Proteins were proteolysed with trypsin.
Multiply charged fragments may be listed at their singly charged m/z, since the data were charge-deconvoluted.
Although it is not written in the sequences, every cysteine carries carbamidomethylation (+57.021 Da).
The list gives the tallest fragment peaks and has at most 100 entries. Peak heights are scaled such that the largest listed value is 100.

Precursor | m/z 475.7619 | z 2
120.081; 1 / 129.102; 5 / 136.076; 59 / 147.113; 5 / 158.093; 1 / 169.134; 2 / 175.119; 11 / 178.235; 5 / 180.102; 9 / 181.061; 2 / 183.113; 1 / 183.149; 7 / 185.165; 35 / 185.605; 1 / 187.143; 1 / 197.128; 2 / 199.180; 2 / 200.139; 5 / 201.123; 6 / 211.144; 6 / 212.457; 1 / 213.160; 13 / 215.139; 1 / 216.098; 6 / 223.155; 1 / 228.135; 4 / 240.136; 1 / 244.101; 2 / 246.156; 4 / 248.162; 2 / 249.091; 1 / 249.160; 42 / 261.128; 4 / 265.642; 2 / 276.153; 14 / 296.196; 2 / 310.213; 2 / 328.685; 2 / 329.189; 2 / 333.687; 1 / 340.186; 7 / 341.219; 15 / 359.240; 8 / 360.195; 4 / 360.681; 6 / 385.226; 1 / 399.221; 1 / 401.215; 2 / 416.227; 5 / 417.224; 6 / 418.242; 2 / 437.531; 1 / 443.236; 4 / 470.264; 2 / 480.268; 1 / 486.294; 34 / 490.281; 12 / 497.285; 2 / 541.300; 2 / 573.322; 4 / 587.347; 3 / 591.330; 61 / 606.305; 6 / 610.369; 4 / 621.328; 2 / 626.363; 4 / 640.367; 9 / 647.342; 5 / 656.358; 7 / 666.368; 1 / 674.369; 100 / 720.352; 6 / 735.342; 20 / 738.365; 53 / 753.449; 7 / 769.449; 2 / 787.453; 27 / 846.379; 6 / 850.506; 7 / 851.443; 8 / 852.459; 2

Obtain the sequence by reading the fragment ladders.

At charge 2+, a precursor m/z of 475.7619 gives a neutral mass of 949.509 Da.

y series read C-terminus first; origin at water plus a proton (19.018):
y1 175.119: +156.101 = R
y2 246.156: +71.037 = A
y3 359.240: +113.084 = L/I
y4 490.281: +131.041 = M
y5 591.330: +101.049 = T
y6 738.365: +147.035 = M(+15.99)
y7 851.443: +113.078 = L/I
Gap between the last y ion and the whole peptide (MH+): 99.07 = V

Series: b; read from: N-terminus; start: a proton (1.007):
b2 213.160: +212.153 = a gap that may be L/I + V (this step gives no order)
b3 360.195: +147.035 = M(+15.99)

The peptide that matches is VLM[Oxidation]TMIAR, with a calculated mass of 949.509 Da. Caveat: nothing in these steps tells L from I.

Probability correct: 0.99
Fragment assignments:
ion	m/z
y6-CH4SO	674.369
y5	591.330
y6	738.365
a2	185.165
y7-CH4SO	787.453
b2	213.160
y4	490.281
y1	175.119
y3	359.240
y7	851.443
y6-H2O++	360.681
y6-H2O	720.352
y7-H2O++	417.224
b4-H2O	443.236
b3	360.195
y5-H2O	573.322
y2	246.156
b3-CH4SO	296.196
y1-NH3	158.093